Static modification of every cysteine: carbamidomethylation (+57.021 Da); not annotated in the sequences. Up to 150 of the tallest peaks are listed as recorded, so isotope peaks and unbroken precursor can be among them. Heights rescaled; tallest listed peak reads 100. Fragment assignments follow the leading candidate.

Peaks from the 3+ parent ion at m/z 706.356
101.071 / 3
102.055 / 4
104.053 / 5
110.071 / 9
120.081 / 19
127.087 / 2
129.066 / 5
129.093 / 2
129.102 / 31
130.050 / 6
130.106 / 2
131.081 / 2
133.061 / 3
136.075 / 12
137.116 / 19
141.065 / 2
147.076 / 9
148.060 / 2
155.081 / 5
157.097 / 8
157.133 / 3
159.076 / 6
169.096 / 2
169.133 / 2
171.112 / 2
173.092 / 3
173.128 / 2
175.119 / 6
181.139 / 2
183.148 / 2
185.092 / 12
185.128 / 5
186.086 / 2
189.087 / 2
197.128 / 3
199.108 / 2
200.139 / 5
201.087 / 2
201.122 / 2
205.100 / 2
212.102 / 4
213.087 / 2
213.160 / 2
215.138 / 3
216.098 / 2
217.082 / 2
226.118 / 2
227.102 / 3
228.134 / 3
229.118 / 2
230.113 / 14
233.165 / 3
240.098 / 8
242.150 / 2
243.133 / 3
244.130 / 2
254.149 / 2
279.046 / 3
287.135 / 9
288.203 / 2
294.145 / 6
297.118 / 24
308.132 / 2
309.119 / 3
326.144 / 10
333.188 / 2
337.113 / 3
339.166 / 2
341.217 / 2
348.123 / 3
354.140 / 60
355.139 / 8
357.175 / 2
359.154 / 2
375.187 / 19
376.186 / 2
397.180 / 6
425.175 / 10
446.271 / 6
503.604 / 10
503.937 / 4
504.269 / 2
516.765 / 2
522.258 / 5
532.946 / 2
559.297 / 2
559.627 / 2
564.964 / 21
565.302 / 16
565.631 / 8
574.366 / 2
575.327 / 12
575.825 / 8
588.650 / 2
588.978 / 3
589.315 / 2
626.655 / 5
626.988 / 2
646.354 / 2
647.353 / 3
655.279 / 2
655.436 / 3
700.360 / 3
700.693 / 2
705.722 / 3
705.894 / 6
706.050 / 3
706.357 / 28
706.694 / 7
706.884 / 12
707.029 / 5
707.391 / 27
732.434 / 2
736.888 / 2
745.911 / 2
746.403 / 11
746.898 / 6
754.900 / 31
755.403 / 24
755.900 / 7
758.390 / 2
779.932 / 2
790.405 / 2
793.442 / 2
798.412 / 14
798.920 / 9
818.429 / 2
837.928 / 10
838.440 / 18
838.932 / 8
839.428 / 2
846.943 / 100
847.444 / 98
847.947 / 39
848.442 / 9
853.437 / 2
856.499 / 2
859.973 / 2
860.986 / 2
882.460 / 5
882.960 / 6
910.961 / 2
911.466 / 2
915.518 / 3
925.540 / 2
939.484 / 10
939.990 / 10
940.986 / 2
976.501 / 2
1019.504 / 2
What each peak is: y1 +R = 175.12 | y3 +SA = 333.19 | y4 +I = 446.27 | y5 +K = 574.37 | y7 +GT = 732.43 | y10^2+ +RNF = 575.33 | y13^2+ +PFD = 754.90 | y14^2+ +S = 798.41 | y15^2+ +P = 846.94 | y16^2+ +A = 882.46 | y18^2+ +GG = 939.48 | y18^3+ = 626.66 | b2 +[-17.0265]-QQ = 240.10 | b3 +G = 297.12 | b4 +G = 354.14 | b5 +A = 425.18 | b4-NH3 = 337.11 | a2 = 212.10 | a4 = 326.14 | a5 = 397.18 | precursor^3+ = 706.36 | int GA = 129.07 | int GT-CO = 131.08 | int GT-H2O = 141.07 | int PS-CO = 157.10 | int GT = 159.08 | int AP = 169.10 | int IS-CO = 173.13 | int PS = 185.09 | int QG = 186.09 | int IS = 201.12 | int GAP = 226.12 | imm(Q) = 101.07 | imm(F) = 120.08 | y10^2+ iso1 = 575.83 | y18^3+ iso1 = 626.99 | precursor^3+ iso1 = 706.69 | precursor^3+ iso2 = 707.03 | y13^2+ iso1 = 755.40 | y13^2+ iso2 = 755.90 | y14^2+ iso1 = 798.92 | y15^2+ iso1 = 847.44 | y15^2+ iso2 = 847.95 | y15^2+ iso3 = 848.44 | y16^2+ iso1 = 882.96 | y18^2+ iso1 = 939.99
Best match: [-17.0265]-QQGGAPSPFDRNFGTKISAR
Match confidence: near certain
Elemental formula: C92H141N29O29 | Matched intensity: 57% | Cleavages seen: 12 of 19 | From protein: ATP-dependent 6-phosphofructokinase, platelet type (PFKP, Q01813) | Species: Homo sapiens

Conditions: Species sampled: Homo sapiens. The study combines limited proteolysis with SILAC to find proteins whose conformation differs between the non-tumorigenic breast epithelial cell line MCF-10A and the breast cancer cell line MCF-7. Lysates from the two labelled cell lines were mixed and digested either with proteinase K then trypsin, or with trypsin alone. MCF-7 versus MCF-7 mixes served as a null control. Sample details: material: cell lysate; method: SILAC, Q Exactive; silac pair: MCF-10A vs MCF-7. The fragments were produced by HCD.